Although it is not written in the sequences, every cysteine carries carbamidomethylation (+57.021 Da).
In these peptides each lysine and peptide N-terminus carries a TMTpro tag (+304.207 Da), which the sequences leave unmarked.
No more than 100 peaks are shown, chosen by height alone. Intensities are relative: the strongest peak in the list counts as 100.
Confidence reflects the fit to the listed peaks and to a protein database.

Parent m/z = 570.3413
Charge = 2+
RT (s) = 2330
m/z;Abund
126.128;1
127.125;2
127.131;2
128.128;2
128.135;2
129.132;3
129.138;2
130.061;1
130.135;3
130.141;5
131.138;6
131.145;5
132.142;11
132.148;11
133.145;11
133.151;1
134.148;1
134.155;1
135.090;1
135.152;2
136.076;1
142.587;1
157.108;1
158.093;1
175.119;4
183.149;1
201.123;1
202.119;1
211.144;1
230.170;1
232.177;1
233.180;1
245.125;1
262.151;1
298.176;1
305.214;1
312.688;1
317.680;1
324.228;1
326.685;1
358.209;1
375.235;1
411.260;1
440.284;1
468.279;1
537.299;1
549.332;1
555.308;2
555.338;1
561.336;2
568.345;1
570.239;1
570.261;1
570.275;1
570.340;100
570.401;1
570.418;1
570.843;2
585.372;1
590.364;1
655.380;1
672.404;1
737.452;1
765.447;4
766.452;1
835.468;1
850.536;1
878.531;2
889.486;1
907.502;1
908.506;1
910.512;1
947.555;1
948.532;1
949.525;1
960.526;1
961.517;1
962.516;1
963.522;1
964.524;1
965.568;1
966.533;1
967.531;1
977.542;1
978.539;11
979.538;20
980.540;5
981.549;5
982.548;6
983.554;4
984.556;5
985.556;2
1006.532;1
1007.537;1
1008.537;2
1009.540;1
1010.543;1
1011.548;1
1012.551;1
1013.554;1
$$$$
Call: YSPILSR (confidence 95%)
Mods: only the fixed ones; Calculated mass: 1138.6671 Da; Neutral mass: 1138.668 Da; Order not shown by the fragments: P3-I4
Marked peaks:
126.13,tag reporter
127.13,tag reporter
127.13,tag reporter
128.13,tag reporter
128.14,tag reporter
129.13,tag reporter
129.14,tag reporter
130.14,tag reporter
130.14,tag reporter
131.14,tag reporter
131.15,tag reporter
132.14,tag reporter
132.15,tag reporter
133.15,tag reporter
133.15,tag reporter
134.15,tag reporter
134.16,tag reporter
135.15,tag reporter
136.08,immonium Y
157.11,y1-H2O+
158.09,y1-NH3+
175.12,y1+
245.13,y2-NH3+
262.15,y2+
298.18,int. SPI
305.21,tag ion
324.23,int. PIL
358.21,y3-NH3+
375.24,y3+
411.26,int. SPIL
440.28,a1+
468.28,b1+
537.30,b2-H2O+
555.31,b2+
561.34,parent-H2O++
568.35,y5-NH3+
570.34,parent++
570.84,parent++ isotope
585.37,y5+
655.38,y6-NH3+
672.40,y6+
737.45,a4+
765.45,b4+
766.45,b4+ isotope
850.54,a5+
878.53,b5+
947.56,b6-H2O+
965.57,b6+

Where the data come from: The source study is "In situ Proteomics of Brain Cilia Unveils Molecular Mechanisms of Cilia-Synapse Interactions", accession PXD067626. Origin (species): Mus musculus. Sample conditions: extract: streptavidin-enriched biotinylated proteins; fraction: fraction 8. Cleavage enzyme: trypsin. Fragmentation used: HCD.